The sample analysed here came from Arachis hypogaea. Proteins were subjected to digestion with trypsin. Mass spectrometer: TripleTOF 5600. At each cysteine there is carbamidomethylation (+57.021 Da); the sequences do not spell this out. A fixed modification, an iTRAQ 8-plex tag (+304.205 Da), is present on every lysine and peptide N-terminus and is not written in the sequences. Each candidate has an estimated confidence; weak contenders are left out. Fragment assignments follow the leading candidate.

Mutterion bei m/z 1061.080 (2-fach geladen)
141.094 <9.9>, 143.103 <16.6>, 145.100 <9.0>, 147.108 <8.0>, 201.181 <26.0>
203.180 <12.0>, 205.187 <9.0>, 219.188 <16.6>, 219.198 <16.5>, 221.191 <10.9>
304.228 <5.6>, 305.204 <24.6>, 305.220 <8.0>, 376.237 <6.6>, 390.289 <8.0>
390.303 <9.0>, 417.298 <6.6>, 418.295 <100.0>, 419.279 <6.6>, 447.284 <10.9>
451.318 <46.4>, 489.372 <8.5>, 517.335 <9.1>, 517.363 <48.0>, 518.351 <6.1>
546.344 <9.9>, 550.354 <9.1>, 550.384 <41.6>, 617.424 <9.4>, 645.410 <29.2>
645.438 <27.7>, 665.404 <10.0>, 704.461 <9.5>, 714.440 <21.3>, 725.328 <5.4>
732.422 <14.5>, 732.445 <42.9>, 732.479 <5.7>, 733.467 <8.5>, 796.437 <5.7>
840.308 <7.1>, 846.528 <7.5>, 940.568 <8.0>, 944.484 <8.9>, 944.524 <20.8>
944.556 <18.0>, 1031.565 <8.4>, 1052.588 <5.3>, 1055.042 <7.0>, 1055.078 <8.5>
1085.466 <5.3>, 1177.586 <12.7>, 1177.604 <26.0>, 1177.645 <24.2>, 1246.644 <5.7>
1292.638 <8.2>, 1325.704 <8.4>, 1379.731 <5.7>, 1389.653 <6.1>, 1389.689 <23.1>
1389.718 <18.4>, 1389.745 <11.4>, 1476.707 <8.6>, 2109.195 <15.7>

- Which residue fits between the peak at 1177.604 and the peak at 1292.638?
  The gap amounts to 115.034; the matching residue is asparagine (N) with deamidation at residue mass 115.027.

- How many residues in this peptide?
  It has 13 residues.

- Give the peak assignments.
    451.318 y1+
  550.384 y2+
  665.404 y3+
  796.437 y4+
  1177.604 y7+
  1292.638 y8+
  1389.689 y9+
  1476.707 y10+
  418.295 b1+
  517.363 b2+
  645.410 b3+
  732.445 b4+
  944.524 b6+
  1031.565 b7+
  1325.704 b9+
  714.440 b4-H2O+
  390.303 a1+
  489.372 a2+
  617.424 a3+

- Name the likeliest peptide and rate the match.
  1. LVQSPN[Deamidated]SFFMDVK (prob. 99%)

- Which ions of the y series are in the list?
  y1, y2, y3, y4, y7, y8, y9 and y10.

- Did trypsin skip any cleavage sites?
  No site was missed.